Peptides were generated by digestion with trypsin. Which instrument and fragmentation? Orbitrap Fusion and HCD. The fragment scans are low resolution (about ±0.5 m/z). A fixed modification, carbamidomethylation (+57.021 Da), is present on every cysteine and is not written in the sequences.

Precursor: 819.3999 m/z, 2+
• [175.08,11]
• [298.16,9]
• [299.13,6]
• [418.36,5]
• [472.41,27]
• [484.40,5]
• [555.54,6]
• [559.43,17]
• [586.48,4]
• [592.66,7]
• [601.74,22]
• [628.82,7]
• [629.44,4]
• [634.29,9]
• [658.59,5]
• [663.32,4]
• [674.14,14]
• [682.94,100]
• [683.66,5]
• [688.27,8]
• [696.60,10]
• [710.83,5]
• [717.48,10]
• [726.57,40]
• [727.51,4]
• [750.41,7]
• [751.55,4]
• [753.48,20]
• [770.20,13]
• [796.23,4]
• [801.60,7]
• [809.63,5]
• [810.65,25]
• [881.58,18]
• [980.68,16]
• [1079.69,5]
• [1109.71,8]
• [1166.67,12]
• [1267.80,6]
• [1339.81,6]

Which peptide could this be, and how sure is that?
VSSPSAEVQGHSPAER (high, 99%)

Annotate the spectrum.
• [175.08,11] [y1]
• [298.16,9] [none]
• [299.13,6] [none]
• [418.36,5] [none]
• [472.41,27] [y4]
• [484.40,5] [none]
• [555.54,6] [y10 2+]
• [559.43,17] [y5]
• [586.48,4] [none]
• [592.66,7] [none]
• [601.74,22] [none]
• [628.82,7] [none]
• [629.44,4] [none]
• [634.29,9] [y12 2+]
• [658.59,5] [b7]
• [663.32,4] [none]
• [674.14,14] [y13-H2O 2+]
• [682.94,100] [y13 2+]
• [683.66,5] [none]
• [688.27,8] [none]
• [696.60,10] [y6]
• [710.83,5] [none]
• [717.48,10] [y14-H2O 2+]
• [726.57,40] [y14 2+]
• [727.51,4] [none]
• [750.41,7] [none]
• [751.55,4] [none]
• [753.48,20] [y7]
• [770.20,13] [y15 2+]
• [796.23,4] [none]
• [801.60,7] [none]
• [809.63,5] [none]
• [810.65,25] [prec-H2O 2+]
• [881.58,18] [y8]
• [980.68,16] [y9]
• [1079.69,5] [b11]
• [1109.71,8] [y10]
• [1166.67,12] [b12]
• [1267.80,6] [y12]
• [1339.81,6] [none]

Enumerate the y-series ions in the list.
y1, y4, y5, y6, y7, y8, y9, y10, y12, y13, y14 and y15.

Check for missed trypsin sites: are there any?
Count: 0.

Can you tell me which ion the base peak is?
Peak at m/z 682.94, assigned y13 2+: the last 13 residues (PSAEVQGHSPAER), charge 2+.